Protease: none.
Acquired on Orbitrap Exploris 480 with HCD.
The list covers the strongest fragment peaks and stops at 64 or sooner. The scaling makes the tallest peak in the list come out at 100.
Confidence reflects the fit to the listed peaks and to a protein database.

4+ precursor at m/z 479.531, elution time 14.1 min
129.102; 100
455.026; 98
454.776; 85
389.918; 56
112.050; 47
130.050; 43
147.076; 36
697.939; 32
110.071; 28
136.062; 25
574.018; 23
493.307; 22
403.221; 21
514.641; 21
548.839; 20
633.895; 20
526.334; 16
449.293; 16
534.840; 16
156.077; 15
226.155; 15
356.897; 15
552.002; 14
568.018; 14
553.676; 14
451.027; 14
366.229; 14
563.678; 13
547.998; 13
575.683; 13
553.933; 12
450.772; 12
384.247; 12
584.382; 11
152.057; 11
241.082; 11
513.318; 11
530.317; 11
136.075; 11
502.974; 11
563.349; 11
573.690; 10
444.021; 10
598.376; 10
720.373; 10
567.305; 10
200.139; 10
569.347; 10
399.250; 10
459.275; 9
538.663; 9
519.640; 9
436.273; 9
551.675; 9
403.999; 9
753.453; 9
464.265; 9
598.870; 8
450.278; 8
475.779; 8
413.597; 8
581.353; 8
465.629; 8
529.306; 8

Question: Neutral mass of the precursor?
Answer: 1914.095 Da, calculated as (m/z − 1.00728) × 4.

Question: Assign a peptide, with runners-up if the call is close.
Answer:
  KRRSQLKQAVAKM(ox)VQQ, firm, 99%

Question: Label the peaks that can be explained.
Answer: 147.08 y1 | 720.37 y6 | 449.29 b7^2+ | 513.32 b8^2+ | 548.84 b9^2+ | 366.23 b9^3+ | 598.38 b10^2+ | 399.25 b10^3+ | 633.90 b11^2+ | 697.94 b12^2+ | 465.63 b12^3+ | 514.64 b13^3+ | 130.05 y1-NH3

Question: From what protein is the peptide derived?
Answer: 26S proteasome non-ATPase regulatory subunit 12 (PSMD12, O00232, Homo sapiens), residues 92 to 107.

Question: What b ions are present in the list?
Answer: b7, b8, b9, b10, b11, b12 and b13.

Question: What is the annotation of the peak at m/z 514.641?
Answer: m/z 514.641 = b13^3+; the first 13 residues (KRRSQLKQAVAKM), charge 3+.

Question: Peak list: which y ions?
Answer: y1 and y6.